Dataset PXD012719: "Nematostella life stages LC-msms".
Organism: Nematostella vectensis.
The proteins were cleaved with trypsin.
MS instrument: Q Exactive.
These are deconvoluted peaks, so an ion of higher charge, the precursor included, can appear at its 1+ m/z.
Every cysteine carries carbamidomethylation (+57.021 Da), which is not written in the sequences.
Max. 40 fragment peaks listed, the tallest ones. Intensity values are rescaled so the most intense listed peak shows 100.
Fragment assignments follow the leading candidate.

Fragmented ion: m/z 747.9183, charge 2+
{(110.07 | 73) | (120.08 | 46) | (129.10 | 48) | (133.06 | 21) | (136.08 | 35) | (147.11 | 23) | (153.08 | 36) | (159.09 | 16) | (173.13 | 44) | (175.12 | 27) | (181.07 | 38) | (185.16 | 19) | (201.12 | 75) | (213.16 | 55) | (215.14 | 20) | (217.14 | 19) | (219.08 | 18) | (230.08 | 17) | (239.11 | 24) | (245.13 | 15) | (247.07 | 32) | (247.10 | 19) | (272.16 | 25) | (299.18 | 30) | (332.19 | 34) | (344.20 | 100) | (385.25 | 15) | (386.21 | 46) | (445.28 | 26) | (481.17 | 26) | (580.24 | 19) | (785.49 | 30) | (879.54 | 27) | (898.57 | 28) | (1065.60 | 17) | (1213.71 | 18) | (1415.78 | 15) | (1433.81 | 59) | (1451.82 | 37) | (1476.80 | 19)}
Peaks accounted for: y(1) +K = 147.11, y(3) +NA = 332.19, y(4) +I = 445.28, y(7) +LQV = 785.49, y(8) +I = 898.57, y(11) +TDV = 1213.71, b(1) +[Carbamyl]-H = 181.07, y(1)-18 = 129.10, y(2)-17 = 201.12, a(1) = 153.08, imm H = 110.07
Assignment: [Carbamyl]-HTTDVILQVINAK
How sure: 0.85
Close rivals: other [0.15]
PTMs: carbamylation on the N-terminus
Monoisotopic mass: 1493.8202 Da
Precursor error: +1.2 ppm
Cleavages seen: 7 of 12
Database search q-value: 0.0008
Protein: PH domain-containing protein (NEMVEDRAFT_v1g239456, A7RMV2)
Precursor neutral mass: 1493.822 Da
Order not fixed by the main ion series: T3-V5, L7-V9, N11-A12